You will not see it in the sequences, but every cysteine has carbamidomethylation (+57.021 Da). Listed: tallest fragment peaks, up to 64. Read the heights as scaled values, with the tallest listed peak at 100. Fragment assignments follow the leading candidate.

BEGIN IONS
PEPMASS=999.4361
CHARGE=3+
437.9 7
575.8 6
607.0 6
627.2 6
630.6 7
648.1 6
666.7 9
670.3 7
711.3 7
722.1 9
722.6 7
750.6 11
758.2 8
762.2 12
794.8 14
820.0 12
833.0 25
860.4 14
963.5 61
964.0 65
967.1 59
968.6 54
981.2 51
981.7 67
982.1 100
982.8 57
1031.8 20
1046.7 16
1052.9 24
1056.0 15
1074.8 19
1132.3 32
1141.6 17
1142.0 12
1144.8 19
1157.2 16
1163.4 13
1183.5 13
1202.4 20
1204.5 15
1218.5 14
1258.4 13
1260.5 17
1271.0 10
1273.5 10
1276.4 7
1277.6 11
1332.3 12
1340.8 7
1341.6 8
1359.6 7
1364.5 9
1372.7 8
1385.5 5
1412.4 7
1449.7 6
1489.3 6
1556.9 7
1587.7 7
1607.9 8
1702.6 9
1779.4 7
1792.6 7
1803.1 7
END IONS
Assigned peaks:
y6: 722.1
b18++: 981.2
b12: 1260.5
b13-H2O: 1341.6
b13: 1359.6
Rank 1: NSGFDPLDVLAMVEDELDDAQDSDETR - 60%

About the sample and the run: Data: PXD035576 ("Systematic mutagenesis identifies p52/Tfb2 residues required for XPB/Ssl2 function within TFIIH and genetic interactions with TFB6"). The origin of the sample is Saccharomyces cerevisiae. Sample conditions: material: Rad3-protein A immunoprecipitate (TFIIH) from whole-cell extract; medium: CSM minus leucine; extract: IgG pull-down, TEV elution, trypsin digest. For digestion, trypsin was used. The measurements were made on Orbitrap Eclipse. MS2 resolution: low (0.5 m/z tolerance).